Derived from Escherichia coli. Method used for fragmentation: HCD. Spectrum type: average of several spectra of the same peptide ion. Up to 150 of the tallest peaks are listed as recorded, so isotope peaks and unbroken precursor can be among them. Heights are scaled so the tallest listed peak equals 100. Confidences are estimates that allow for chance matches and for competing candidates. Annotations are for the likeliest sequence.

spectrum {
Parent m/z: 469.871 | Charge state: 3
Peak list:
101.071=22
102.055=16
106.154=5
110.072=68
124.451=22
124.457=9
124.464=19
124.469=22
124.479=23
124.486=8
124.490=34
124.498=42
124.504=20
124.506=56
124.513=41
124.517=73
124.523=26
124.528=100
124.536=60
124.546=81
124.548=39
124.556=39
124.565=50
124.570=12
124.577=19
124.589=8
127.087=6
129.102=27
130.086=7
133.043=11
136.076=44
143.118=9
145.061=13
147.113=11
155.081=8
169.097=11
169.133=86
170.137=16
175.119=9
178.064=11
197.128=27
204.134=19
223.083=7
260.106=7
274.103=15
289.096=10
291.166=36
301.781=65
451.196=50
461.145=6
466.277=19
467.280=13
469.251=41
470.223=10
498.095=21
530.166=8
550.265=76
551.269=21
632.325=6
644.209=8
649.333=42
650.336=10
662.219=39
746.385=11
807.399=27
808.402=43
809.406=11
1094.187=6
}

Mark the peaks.
y1+ 147.113; y2+ 204.134; y3+ 291.166; y4+ 451.196; y5+ 550.265; y6+ 649.333; y7+ 746.385; b2+ 289.096; b4+ 461.145; b7+ 662.219; y1-H2O+ 129.102; y1-NH3+ 130.086; b5-H2O+ 530.166; b7-H2O+ 644.209; a1+ 133.043; imm(Q) 101.071; y5+ 13C 551.269; y6+ 13C 650.336

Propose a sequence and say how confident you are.
C(cam)QGDSGGPVVC(cam)SGK
Chance of being right: 0.99

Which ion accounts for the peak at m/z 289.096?
The peak at m/z 289.096 is the ion b2+, which here means the first 2 residues (CQ), charge 1+.

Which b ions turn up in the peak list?
b2, b4 and b7.